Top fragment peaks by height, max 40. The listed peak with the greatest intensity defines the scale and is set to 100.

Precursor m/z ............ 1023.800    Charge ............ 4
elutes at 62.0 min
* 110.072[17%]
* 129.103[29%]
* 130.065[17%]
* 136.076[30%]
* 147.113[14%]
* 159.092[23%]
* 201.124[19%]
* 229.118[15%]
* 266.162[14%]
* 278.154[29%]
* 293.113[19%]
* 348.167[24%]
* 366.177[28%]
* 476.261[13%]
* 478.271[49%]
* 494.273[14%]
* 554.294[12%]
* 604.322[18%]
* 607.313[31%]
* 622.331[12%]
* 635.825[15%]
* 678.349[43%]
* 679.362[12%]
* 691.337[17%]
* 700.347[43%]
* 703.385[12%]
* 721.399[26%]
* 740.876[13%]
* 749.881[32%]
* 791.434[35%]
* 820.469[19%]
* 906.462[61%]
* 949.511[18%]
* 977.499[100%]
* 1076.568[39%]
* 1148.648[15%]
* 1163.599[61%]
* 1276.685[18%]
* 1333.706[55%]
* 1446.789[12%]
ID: EVHKQVVESAYEVIKLKGYTSWAIGLSVADLAESIMK
Est. probability: 99%
Calculated monoisotopic mass: 4091.1653 Da
Share of listed intensity explained: 96%
Cleavages seen: 24 of 36
Protein: L-lactate dehydrogenase A chain (LDHA, P00338)
Residues: 229-265
Organism: Homo sapiens
Precursor neutral mass: 4091.171 Da
Explained peaks:
- imm. H, 110.072
- y1-H2O, 129.103
- imm. Y, 136.076
- y1, 147.113
- imm. W, 159.092
- a2, 201.124
- b2, 229.118
- int. HK, 266.162
- y2, 278.154
- int. YE, 293.113
- b3-H2O, 348.167
- b3, 366.177
- b4-H2O, 476.261
- y4, 478.271
- b4, 494.273
- b10++, 554.294
- b5-H2O, 604.322
- y5, 607.313
- b5, 622.331
- b11++, 635.825
- y6, 678.349
- b12-H2O++, 691.337
- b12++, 700.347
- b6-H2O, 703.385
- b6, 721.399
- b13-H2O++, 740.876
- b13++, 749.881
- y7, 791.434
- b7, 820.469
- y8, 906.462
- b8, 949.511
- y9, 977.499
- y10, 1076.568
- y11, 1163.599
- y12, 1276.685
- y13, 1333.706
- y14, 1446.789

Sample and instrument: The material is from Homo sapiens. The digestion used trypsin. The method of fragmentation was HCD.